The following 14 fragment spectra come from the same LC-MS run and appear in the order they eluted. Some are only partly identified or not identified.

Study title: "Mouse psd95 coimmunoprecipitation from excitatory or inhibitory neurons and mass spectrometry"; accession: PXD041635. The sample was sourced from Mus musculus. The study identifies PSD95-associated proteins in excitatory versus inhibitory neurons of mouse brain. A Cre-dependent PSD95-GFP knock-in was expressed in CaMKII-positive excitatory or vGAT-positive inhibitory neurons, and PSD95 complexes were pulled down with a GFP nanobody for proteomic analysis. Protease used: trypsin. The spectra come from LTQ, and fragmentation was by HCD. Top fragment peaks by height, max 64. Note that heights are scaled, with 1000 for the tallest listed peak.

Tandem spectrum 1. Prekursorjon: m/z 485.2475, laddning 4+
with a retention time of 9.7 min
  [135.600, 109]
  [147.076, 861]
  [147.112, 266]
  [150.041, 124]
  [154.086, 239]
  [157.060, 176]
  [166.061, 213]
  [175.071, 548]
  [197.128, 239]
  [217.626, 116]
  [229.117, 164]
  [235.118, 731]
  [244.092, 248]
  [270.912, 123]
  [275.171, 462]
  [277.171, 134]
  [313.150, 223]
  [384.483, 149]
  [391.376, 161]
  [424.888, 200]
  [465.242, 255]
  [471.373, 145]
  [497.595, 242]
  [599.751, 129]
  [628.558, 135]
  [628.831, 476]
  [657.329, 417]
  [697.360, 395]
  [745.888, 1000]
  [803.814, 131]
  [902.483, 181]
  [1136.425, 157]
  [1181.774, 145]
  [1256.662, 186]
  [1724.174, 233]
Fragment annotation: 147.076 (a2) | 147.112 (y1) | 157.060 (b2-H2O) | 175.071 (b2) | 197.128 (int. VP) | 235.118 (int. PH) | 244.092 (b3-H2O) | 275.171 (y3) | 465.242 (y13^3+) | 497.595 (y14^3+) | 628.831 (y12^2+) | 697.360 (y13^2+) | 745.888 (y14^2+) | 1256.662 (y12)
Matches: {"SSSSVPHTTPRPVSQDGAK": 0.90}
Chemical formula: C80H132N26O30 | Theoretical neutral mass: 1936.9603 Da | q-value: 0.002

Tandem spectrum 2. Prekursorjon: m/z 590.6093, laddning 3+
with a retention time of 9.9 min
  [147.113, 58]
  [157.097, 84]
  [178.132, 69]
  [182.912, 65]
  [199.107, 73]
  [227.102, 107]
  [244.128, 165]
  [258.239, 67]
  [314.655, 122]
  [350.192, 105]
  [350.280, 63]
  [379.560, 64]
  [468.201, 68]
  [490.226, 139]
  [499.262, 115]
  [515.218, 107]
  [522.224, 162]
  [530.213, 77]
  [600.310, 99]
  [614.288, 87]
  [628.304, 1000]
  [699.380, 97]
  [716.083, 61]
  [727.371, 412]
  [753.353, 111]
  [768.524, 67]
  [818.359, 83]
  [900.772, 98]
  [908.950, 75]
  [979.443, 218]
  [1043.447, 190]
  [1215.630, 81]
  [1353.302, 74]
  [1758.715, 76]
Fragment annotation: 147.113 (y1) | 199.107 (int. PE-CO) | 227.102 (int. PE) | 314.655 (b5^2+) | 490.226 (y8-CH4SO^2+) | 499.262 (b4) | 515.218 (int. DRNE) | 522.224 (y8^2+) | 600.310 (a5) | 628.304 (b5) | 699.380 (a6) | 727.371 (b6) | 753.353 (y6-CH4SO) | 979.443 (y8-CH4SO) | 1043.447 (y8)
Matches: {"IDRNEVPEEQEHM[Oxidation]K": 0.90}
Chemical formula: C72H116N22O28S | Theoretical neutral mass: 1768.8050 Da | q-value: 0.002

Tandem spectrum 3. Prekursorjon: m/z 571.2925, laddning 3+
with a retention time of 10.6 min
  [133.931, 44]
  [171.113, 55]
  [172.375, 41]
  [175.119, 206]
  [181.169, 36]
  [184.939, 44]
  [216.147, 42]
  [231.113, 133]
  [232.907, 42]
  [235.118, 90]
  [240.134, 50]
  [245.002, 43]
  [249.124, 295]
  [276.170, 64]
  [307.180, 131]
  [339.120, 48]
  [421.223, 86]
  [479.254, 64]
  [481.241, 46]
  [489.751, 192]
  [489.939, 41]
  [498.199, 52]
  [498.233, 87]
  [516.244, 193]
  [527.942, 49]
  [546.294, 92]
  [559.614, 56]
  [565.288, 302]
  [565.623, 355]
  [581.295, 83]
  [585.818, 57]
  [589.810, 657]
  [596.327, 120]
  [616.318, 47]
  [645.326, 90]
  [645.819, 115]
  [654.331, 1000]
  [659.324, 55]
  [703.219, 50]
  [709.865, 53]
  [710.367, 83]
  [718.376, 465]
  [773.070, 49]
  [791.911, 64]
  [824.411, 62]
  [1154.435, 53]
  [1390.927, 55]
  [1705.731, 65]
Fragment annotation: 175.119 (y1) | 249.124 (a2) | 276.170 (int. FK) | 307.180 (y5^2+) | 421.223 (y7^2+) | 479.254 (y12^3+) | 481.241 (y8-NH3^2+) | 489.751 (y8^2+) | 516.244 (b4-H2O) | 546.294 (y9^2+) | 565.288 (parent-H2O^3+) | 565.623 (parent-H2O^3+ 13C) | 581.295 (y10-NH3^2+) | 589.810 (y10^2+) | 596.327 (y5-NH3) | 645.326 (y11-H2O^2+) | 645.819 (y11-NH3^2+) | 654.331 (y11^2+) | 709.865 (y12-NH3^2+) | 710.367 (y6-NH3) | 718.376 (y12^2+) | 791.911 (y13^2+) | 824.411 (y7-NH3)
Matches: {"EFKESLHNNPANRR": 0.99}
Chemical formula: C72H114N26O23 | Theoretical neutral mass: 1710.8550 Da | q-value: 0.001

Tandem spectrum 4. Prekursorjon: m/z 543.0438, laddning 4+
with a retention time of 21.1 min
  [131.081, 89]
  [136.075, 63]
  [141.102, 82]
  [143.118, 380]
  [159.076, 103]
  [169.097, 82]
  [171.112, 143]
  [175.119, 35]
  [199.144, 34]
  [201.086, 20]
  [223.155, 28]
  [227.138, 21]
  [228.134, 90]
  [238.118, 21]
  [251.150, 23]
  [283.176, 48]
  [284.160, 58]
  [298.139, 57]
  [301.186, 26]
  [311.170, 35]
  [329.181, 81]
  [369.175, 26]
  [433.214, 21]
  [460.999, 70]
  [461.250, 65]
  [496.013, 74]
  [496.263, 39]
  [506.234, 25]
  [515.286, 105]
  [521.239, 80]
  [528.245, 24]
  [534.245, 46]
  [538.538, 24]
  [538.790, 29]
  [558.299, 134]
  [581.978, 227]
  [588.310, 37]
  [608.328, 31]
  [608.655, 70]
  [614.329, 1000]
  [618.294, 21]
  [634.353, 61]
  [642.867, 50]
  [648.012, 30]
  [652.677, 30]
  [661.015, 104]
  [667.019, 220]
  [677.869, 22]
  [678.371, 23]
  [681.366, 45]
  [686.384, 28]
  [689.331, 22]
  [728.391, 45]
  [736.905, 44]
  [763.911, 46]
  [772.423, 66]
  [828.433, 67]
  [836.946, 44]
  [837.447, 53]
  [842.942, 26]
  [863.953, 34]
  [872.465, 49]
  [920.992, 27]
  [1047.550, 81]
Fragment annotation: 131.081 (int. GT-CO) | 141.102 (int. PA-CO) | 143.118 (a2) | 159.076 (int. GT) | 169.097 (int. PA) | 171.112 (b2) | 175.119 (y1) | 201.086 (int. AE) | 228.134 (b3) | 298.139 (int. PAE) | 301.186 (a4) | 311.170 (b4-H2O) | 329.181 (b4) | 369.175 (int. PAEA) | 515.286 (y15^3+) | 538.538 (parent-H2O^4+) | 538.790 (parent-NH3^4+) | 558.299 (y16^3+) | 581.978 (y17^3+) | 614.329 (b19^3+) | 634.353 (y12-NH3^2+) | 642.867 (y12^2+) | 648.012 (y19^3+) | 667.019 (y20^3+) | 677.869 (y13-NH3^2+) | 678.371 (y13-NH3^2+ 13C) | 681.366 (y7) | 686.384 (y13^2+) | 728.391 (y14-NH3^2+) | 736.905 (y14^2+) | 763.911 (y15-NH3^2+) | 772.423 (y15^2+) | 828.433 (y16-NH3^2+) | 836.946 (y16^2+) | 837.447 (y16^2+ 13C) | 863.953 (y17-NH3^2+) | 872.465 (y17^2+) | 920.992 (b19^2+)
Matches: {"GLGTPAEATSPPRPRPGPTGPR": 0.99}
Chemical formula: C93H153N31O29 | Theoretical neutral mass: 2168.1450 Da | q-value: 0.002

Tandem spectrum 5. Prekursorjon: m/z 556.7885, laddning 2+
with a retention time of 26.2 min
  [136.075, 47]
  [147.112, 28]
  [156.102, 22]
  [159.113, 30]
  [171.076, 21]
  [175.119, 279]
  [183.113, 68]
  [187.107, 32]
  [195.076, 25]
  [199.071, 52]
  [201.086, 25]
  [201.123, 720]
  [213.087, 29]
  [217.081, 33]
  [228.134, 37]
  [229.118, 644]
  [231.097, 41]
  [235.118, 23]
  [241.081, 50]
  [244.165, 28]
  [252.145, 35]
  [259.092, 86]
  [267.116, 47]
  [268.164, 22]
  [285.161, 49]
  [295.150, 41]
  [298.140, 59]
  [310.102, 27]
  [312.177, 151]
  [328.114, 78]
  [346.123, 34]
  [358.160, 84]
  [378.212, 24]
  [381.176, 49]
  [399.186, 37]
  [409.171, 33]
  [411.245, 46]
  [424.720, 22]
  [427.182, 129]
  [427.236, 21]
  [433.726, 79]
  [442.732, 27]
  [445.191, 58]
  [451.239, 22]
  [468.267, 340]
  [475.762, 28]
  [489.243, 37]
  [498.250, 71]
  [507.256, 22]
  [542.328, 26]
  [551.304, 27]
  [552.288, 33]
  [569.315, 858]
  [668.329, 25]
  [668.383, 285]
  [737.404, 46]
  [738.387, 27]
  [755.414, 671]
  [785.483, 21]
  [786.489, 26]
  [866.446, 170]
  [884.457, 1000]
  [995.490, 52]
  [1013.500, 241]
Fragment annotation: none
Matches: no confident match

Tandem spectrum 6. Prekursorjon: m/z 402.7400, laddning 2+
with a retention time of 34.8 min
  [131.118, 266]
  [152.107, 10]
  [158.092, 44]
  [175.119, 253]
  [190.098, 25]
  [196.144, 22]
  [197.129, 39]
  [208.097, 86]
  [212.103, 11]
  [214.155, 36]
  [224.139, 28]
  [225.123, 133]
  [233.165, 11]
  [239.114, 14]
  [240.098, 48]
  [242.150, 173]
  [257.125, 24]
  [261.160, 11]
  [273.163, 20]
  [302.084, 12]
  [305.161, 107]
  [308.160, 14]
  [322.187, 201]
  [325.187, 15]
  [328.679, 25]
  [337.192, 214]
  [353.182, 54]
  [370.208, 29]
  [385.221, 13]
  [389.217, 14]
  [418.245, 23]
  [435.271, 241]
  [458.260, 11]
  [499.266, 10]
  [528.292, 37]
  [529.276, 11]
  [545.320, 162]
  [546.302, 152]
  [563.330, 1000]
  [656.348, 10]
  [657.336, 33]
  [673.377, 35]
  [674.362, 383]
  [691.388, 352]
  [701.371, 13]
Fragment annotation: 158.092 (y1-NH3) | 175.119 (y1) | 214.155 (a2) | 224.139 (b2-H2O) | 225.123 (b2-NH3) | 233.165 (int. LF-CO) | 242.150 (b2) | 257.125 (int. QAG) | 261.160 (int. LF) | 305.161 (y2-NH3) | 322.187 (y2) | 353.182 (b4-NH3) | 370.208 (b4) | 389.217 (int. AGLF) | 418.245 (y3-NH3) | 435.271 (y3) | 546.302 (y5-NH3) | 563.330 (y5) | 674.362 (y6-NH3) | 691.388 (y6)
Matches: {"LQAGLFR": 0.55, "LQALGFR": 0.10}
These differ by one swap of neighbours.

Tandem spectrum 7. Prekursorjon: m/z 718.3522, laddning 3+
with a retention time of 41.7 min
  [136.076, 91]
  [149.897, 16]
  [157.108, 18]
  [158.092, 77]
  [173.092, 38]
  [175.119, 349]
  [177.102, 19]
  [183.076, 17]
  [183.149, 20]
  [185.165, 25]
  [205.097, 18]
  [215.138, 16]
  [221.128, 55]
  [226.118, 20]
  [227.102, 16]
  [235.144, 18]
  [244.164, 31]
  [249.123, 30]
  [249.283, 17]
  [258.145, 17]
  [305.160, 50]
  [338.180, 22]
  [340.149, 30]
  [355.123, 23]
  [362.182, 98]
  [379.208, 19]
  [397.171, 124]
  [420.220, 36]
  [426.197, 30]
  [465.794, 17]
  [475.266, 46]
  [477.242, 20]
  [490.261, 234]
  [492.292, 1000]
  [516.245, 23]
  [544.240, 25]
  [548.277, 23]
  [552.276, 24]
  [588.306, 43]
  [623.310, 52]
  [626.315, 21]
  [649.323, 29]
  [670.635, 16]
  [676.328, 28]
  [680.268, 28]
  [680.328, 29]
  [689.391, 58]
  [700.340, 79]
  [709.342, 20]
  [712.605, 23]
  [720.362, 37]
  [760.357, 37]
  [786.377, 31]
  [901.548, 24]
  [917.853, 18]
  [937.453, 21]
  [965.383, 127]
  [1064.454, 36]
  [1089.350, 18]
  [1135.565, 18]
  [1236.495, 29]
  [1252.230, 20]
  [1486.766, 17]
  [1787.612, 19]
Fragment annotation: none
Matches: unassigned

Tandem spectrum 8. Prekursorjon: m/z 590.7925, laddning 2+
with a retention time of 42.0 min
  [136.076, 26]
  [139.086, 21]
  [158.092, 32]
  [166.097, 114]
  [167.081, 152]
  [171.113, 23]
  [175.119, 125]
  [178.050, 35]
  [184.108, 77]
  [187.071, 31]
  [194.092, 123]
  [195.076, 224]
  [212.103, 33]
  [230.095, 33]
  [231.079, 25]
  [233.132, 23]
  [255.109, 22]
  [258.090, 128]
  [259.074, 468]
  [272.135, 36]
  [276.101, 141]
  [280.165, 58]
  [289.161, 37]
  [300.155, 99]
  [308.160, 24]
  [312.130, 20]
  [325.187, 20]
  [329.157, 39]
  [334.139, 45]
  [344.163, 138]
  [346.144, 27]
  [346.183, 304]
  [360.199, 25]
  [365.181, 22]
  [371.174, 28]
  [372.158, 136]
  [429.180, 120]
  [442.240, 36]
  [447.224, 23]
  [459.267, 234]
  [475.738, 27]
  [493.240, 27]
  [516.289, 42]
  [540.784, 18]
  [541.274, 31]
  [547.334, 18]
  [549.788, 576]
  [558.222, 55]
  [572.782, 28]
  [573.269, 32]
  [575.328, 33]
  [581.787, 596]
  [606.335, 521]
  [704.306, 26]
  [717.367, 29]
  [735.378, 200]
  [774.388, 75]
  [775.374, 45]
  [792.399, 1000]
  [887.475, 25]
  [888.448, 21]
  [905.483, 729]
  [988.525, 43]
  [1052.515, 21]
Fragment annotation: 158.092 (y1-NH3) | 171.113 (int. IG) | 175.119 (y1) | 187.071 (int. GE) | 212.103 (b2-CH4SO) | 258.090 (b2-H2O) | 259.074 (b2-NH3) | 272.135 (y2-NH3) | 276.101 (b2) | 289.161 (y2) | 300.155 (int. IGE) | 325.187 (b3-CH4SO) | 329.157 (y3-NH3) | 334.139 (int. GEF) | 346.183 (y3) | 371.174 (b3-H2O) | 372.158 (b3-NH3) | 429.180 (b4-NH3) | 442.240 (y4-NH3) | 447.224 (int. IGEF) | 459.267 (y4) | 558.222 (b5-NH3) | 581.787 (parent-H2O^2+) | 606.335 (y5) | 704.306 (b6-H2O) | 717.367 (y6-H2O) | 735.378 (y6) | 774.388 (y7-H2O) | 775.374 (y7-NH3) | 792.399 (y7) | 887.475 (y8-H2O) | 905.483 (y8) | 988.525 (y9-CH4SO) | 1052.515 (y9)
Matches: {"QM[Oxidation]IGEFLGNR": 0.99}
Chemical formula: C50H81N15O16S | Theoretical neutral mass: 1179.5706 Da | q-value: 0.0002

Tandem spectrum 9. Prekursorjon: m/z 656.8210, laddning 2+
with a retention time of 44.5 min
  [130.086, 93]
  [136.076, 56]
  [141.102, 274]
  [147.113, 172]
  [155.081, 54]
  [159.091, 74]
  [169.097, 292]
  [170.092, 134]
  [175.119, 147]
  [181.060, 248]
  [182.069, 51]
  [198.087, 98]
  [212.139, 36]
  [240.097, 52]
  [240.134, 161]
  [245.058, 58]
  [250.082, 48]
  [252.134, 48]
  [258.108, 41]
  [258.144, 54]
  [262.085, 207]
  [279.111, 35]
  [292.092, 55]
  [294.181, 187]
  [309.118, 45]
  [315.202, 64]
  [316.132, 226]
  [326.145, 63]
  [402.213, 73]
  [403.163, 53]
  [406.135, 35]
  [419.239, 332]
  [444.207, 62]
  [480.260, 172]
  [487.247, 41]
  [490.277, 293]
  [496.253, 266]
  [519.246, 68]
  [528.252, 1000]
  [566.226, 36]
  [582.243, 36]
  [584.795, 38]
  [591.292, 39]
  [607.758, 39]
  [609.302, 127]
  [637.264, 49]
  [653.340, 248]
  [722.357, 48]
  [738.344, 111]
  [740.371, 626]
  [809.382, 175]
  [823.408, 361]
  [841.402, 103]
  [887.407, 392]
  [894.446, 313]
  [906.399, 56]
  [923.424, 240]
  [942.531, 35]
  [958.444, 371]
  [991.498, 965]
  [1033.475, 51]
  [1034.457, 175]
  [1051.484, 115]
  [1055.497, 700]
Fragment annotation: 136.076 (immonium Y) | 141.102 (int. PA-CO) | 169.097 (int. PA) | 175.119 (y1) | 240.134 (b3-H2O) | 258.144 (b3) | 316.132 (int. PAM[Oxidation]) | 402.213 (y3-NH3) | 403.163 (int. PAM[Oxidation]S) | 419.239 (y3) | 444.207 (y7^2+) | 490.277 (y4) | 496.253 (y9-CH4SO^2+) | 519.246 (y9-H2O^2+) | 528.252 (y9^2+) | 566.226 (int. PAM[Oxidation]SY) | 584.795 (y10^2+) | 637.264 (int. PAM[Oxidation]SYA) | 653.340 (y5) | 722.357 (y6-H2O) | 740.371 (y6) | 823.408 (y7-CH4SO) | 887.407 (y7) | 894.446 (y8-CH4SO) | 958.444 (y8) | 991.498 (y9-CH4SO) | 1055.497 (y9)
Matches: {"GSIPAM[Oxidation]SYAPFR": 0.99}
Chemical formula: C59H89N15O17S | Theoretical neutral mass: 1311.6282 Da | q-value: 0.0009

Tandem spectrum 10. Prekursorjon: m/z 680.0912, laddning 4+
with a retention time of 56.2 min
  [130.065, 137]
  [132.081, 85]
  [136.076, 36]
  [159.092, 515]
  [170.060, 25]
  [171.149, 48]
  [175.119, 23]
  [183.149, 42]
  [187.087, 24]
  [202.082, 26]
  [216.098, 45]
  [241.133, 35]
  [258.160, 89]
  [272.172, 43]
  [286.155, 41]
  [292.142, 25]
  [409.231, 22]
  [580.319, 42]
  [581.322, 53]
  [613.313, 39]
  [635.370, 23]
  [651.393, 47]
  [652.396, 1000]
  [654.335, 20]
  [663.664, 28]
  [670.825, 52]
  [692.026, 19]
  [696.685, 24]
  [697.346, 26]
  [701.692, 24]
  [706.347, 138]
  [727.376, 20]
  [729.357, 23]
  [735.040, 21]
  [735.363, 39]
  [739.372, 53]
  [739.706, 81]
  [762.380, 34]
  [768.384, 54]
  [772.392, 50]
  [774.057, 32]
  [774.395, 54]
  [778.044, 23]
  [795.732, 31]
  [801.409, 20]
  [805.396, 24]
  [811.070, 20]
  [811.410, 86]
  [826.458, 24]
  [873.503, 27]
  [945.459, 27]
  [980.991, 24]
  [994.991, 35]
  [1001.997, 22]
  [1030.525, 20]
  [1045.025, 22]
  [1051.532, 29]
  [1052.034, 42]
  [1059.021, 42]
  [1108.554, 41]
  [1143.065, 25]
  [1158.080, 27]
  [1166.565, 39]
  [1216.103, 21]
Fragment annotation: none
Matches: unidentified

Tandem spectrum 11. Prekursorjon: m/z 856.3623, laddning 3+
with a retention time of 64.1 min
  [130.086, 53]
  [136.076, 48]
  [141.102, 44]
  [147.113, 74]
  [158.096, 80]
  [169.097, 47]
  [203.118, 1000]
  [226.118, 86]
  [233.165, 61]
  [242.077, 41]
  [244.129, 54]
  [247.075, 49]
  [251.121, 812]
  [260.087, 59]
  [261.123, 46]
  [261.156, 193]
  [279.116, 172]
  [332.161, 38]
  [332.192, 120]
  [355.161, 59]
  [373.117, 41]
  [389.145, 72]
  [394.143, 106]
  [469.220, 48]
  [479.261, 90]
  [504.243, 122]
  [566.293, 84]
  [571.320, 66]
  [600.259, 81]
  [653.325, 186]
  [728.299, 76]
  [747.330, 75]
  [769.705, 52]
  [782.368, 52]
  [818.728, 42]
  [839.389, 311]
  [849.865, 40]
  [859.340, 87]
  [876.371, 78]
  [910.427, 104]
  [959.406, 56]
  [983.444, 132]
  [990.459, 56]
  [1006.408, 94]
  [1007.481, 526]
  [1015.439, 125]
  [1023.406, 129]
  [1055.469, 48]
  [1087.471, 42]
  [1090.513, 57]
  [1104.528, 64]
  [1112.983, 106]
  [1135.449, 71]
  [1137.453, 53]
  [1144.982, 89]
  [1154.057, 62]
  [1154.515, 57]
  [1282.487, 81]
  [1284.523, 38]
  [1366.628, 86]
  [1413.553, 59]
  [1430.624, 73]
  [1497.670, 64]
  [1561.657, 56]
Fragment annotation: 130.086 (y1-NH3) | 136.076 (immonium Y) | 141.102 (int. PA-CO) | 147.113 (y1) | 169.097 (int. PA) | 226.118 (int. PAG) | 242.077 (int. DGS-H2O) | 244.129 (y2-NH3) | 247.075 (int. MD) | 251.121 (a2) | 260.087 (int. DGS) | 261.123 (int. PY) | 261.156 (y2) | 279.116 (b2) | 332.161 (int. PYA) | 332.192 (y3) | 355.161 (int. PAGE) | 394.143 (b3) | 469.220 (int. PYAH) | 479.261 (y4) | 504.243 (y10^2+) | 566.293 (y5) | 600.259 (int. PYAHM) | 653.325 (y6) | 747.330 (int. PYAHMF) | 782.368 (y7) | 839.389 (y8) | 849.865 (y15^2+) | 876.371 (y16-H2O^2+) | 910.427 (y9) | 983.444 (y18-CH4SO^2+) | 990.459 (y10-NH3) | 1006.408 (b9) | 1007.481 (y10) | 1015.439 (y18^2+) | 1055.469 (y20-CH4SO^2+) | 1087.471 (y20^2+) | 1090.513 (y11-CH4SO) | 1112.983 (y21-CH4SO^2+) | 1137.453 (b10) | 1144.982 (y21^2+) | 1154.515 (y11) | 1284.523 (b11) | 1366.628 (y13-CH4SO) | 1413.553 (b12) | 1430.624 (y13) | 1497.670 (y14-CH4SO) | 1561.657 (y14)
Matches: {"FMDGSPYAHMFEM[Oxidation]PAGESSFANK": 0.99}
Chemical formula: C113H159N27O36S3 | Theoretical neutral mass: 2566.0603 Da | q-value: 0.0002

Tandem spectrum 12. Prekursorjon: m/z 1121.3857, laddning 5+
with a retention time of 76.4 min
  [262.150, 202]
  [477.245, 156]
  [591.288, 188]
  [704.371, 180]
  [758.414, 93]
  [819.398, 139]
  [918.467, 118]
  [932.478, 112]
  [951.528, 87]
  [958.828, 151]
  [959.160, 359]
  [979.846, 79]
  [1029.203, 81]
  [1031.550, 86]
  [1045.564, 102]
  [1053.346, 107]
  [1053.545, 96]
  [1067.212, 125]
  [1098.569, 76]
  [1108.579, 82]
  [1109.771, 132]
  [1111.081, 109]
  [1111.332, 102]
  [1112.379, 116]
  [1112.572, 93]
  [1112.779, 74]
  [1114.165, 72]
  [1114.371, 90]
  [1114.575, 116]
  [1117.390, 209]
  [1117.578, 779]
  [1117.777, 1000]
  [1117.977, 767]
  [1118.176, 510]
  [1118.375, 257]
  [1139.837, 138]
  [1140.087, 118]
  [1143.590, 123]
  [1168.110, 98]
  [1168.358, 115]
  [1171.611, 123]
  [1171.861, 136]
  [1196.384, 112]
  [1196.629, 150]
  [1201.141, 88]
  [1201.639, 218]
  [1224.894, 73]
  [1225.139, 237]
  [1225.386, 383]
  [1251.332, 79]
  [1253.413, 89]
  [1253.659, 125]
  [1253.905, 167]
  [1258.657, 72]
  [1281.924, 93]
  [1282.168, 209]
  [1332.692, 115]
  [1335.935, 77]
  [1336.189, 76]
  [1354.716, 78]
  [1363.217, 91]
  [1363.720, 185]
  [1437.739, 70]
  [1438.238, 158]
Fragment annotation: none
Matches: no reliable match

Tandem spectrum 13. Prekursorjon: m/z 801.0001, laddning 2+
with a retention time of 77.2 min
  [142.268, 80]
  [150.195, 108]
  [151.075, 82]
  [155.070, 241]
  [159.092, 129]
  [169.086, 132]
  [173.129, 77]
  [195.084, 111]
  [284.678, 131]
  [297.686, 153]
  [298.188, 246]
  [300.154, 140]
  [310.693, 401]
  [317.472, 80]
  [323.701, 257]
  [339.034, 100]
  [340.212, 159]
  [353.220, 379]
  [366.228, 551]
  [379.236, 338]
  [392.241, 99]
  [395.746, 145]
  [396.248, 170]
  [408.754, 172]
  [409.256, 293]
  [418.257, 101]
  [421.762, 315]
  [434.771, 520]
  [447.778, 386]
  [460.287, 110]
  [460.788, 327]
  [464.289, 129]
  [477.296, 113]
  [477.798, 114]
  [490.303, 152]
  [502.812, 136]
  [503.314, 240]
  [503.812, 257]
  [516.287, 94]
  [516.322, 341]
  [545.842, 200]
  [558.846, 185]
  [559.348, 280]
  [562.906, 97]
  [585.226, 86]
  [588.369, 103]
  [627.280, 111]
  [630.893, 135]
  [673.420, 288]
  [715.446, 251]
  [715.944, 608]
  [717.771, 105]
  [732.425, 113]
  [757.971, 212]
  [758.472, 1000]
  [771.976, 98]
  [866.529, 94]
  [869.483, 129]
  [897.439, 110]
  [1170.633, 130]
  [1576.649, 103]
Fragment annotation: none
Matches: unidentified

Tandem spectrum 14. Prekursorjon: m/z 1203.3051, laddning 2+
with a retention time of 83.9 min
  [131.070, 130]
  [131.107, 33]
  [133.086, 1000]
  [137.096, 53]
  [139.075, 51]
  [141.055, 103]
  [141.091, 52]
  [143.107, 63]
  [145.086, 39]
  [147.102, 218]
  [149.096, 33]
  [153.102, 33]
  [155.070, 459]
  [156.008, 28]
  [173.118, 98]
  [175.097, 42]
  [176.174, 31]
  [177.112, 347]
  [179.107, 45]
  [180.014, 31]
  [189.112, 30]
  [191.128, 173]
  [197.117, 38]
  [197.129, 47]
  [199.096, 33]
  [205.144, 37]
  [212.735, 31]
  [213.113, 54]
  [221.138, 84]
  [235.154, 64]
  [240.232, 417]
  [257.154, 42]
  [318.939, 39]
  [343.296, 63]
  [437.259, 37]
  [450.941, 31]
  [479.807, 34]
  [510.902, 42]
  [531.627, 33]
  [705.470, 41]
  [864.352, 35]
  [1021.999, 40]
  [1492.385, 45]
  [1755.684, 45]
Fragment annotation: none
Matches: no peptide assigned